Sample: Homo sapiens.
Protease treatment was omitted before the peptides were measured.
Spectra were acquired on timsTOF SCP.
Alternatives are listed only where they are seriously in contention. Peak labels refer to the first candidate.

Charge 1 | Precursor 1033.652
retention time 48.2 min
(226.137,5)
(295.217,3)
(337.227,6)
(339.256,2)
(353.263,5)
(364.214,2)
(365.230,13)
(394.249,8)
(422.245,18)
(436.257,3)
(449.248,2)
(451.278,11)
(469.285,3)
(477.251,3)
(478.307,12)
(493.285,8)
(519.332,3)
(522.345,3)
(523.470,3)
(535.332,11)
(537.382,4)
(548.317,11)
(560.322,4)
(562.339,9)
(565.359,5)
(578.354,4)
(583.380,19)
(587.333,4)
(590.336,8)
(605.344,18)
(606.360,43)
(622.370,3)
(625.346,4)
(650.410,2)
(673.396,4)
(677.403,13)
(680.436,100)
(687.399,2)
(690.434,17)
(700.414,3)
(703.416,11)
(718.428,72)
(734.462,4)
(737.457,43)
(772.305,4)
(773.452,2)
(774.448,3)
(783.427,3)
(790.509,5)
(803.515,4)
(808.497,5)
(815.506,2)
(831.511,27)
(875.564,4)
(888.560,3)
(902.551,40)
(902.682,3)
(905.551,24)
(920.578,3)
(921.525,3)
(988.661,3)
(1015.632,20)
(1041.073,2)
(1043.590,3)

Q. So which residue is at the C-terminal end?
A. Leucine or isoleucine, written L/I.

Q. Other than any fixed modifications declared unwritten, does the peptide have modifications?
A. No.

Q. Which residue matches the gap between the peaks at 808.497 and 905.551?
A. The two peaks differ by 97.054; this matches proline (P), residue mass 97.053.

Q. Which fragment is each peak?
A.
  583.380 y(6)
  680.436 y(7)
  737.457 y(8)
  808.497 y(9)
  905.551 y(10)
  548.317 b(6)
  605.344 b(7)
  718.428 b(8)
  831.511 b(9)
  902.551 b(10)
  587.333 b(7)-H2O
  700.414 b(8)-H2O
  690.434 a(8)
  803.515 a(9)
  1015.632 prec-H2O
  477.251 int(PAGPPG)
  478.307 int(PPGIL)

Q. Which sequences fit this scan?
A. KPAGPPGILAL
Probability: 99%

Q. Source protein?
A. Myosin-9 (MYH9, P35579), residues 517 to 527.

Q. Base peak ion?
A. The ion at m/z 680.436 is y(7), corresponding to the last 7 residues (PPGILAL), charge 1+.